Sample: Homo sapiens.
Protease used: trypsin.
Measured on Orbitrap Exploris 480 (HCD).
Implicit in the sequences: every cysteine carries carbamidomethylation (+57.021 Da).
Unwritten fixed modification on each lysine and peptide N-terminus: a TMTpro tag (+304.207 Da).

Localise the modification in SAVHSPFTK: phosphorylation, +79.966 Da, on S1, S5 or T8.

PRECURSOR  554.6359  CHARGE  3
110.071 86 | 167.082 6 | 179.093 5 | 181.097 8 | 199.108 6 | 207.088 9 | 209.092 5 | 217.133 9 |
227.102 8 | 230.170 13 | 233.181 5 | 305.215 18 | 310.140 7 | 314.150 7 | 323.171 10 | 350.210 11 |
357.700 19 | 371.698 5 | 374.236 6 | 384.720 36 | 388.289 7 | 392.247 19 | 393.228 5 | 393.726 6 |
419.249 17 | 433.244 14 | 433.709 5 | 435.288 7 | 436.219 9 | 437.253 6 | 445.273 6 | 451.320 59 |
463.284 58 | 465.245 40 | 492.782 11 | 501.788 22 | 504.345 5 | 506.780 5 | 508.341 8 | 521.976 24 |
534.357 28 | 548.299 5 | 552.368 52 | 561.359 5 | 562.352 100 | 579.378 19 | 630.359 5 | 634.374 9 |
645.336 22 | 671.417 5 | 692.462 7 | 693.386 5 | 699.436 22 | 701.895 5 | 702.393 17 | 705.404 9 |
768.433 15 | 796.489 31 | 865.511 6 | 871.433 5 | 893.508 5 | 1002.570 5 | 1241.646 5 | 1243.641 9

So it is S5: SAVHS(+79.97)PFTK. Ion evidence (y2 at 552.368, y3 at 699.436 and y4 at 796.489) fits S5, not T8. The fragment evidence, b1 at 392.247, b2 at 463.284 and b3 at 562.352, agrees with S5 but not with S1.

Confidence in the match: 0.99
Ion assignments: b3 (562.35); immonium H (110.07); y1 (451.32); b2 (463.28); y2 (552.37); b5-98^2 (384.72); y4 (796.49); a3 (534.36); p-98^3 (521.98); y3 (699.44); y6-98^2 (501.79); b1 (392.25); intact tag (305.22); b5-98 (768.43); b6-98^2 (433.24); b4^2 (350.21); a2 (435.29); y5-98 (865.51); b2-18 (445.27); b5^2 (433.71); y6-98 (1002.57); b7-98^2 (506.78)